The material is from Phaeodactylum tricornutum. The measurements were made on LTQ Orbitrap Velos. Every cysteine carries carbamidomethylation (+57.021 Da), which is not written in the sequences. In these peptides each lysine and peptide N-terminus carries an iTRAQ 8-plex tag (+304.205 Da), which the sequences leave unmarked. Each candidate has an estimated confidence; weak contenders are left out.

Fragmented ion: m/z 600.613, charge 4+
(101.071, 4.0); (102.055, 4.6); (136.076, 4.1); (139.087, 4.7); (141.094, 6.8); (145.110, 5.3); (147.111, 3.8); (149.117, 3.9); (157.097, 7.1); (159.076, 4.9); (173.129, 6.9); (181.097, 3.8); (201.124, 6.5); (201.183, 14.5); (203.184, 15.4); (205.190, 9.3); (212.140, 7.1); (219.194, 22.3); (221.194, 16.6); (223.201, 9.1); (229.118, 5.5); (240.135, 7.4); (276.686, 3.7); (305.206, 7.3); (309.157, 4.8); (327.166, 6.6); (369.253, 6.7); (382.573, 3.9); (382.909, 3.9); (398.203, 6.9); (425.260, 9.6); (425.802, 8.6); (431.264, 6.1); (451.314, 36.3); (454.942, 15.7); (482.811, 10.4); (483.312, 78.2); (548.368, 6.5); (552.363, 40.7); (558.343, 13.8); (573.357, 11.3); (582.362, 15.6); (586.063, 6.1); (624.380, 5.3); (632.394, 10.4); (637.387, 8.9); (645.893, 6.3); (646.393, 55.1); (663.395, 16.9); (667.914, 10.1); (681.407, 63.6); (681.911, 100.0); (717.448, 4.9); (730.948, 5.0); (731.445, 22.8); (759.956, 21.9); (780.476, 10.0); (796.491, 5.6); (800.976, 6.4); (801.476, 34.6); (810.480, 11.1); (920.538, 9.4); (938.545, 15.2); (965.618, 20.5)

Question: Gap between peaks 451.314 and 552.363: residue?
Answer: Measured gap 101.049 versus residue mass 101.048: a match to threonine (T).

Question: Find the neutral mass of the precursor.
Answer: Mass (neutral) 2398.423 Da, computed as (m/z − 1.00728) × 4.

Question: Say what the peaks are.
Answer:
ion	m/z
Imm-Q	101.071
Imm-E	102.055
int. VG	157.097
int. GT	159.076
int. TV-CO	173.129
int. TV	201.124
int. LD	229.118
y2++	276.686
tag ion	305.206
int. PTQ-H2O	309.157
int. PTQ	327.166
int. PTQA	398.203
b2++	425.802
y1	451.314
b3++	483.312
y2	552.363
b5-H2O++	573.357
b5++	582.362
b6-H2O++	637.387
b6++	646.393
y3-H2O	663.395
y3	681.407
b7++	681.911
b8++	731.445
b9++	759.956
y4	780.476
b10-H2O++	801.476
b10++	810.480
y6-H2O	920.538
y6	938.545
b3	965.618

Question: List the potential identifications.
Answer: KLDPTQAVGTVETK [99%]